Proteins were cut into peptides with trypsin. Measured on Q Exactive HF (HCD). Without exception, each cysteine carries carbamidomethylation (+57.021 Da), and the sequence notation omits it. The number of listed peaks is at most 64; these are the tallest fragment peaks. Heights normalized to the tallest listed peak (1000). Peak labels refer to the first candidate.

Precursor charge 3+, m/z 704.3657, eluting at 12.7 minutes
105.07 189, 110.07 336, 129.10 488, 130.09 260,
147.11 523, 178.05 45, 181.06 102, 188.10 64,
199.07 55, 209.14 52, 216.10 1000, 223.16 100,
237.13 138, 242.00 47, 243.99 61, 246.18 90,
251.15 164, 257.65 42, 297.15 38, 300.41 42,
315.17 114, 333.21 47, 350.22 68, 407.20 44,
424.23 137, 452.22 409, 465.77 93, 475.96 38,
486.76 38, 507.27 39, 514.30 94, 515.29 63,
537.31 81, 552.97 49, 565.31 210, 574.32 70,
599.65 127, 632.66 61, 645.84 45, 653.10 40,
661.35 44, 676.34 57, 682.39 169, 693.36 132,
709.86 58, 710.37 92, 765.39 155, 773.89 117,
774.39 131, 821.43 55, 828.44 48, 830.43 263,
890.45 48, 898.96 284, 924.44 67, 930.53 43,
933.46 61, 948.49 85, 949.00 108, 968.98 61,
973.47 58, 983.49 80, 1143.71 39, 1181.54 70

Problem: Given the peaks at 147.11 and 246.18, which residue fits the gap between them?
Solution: Here the gap is 99.07, a match for valine (V) with its residue mass of 99.07.

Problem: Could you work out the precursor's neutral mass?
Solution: With 1.00728 as the proton mass, (m/z − 1.00728) × 3 = 2110.075 Da.

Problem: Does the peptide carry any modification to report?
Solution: No modifications to list.

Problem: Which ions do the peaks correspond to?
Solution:
ion	m/z
y1	147.11
y2	246.18
y3	333.21
y6	574.32
y7	661.35
y9	930.53
y9++	465.77
y13++	645.84
y14++	709.86
y15++	773.89
y16++	830.43
y17++	898.96
y17+++	599.65
y18++	948.49
y18+++	632.66
b2	216.10
b3	315.17
b4	452.22
b5	565.31
b6	693.36
b7	821.43
b11	1181.54
b18++	933.46
y1-H2O	129.10
y1-NH3	130.09
y15-NH3++	765.39
b2-NH3	199.07
b3-H2O	297.15
b6-NH3	676.34
b8-H2O	890.45
b18-H2O++	924.44
a2	188.10
a4	424.23
a5	537.31
internal VH-CO	209.14
internal HL-CO	223.16
internal VH	237.13
internal HL	251.15
internal VHL	350.22
internal HLQQ	507.27
immonium H	110.07
y14++ 13C	710.37
y15++ 13C	774.39
y18++ 13C	949.00

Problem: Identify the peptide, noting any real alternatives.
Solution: SQVHLQQSGSELRSPGSSVK
Assignment confidence: 99%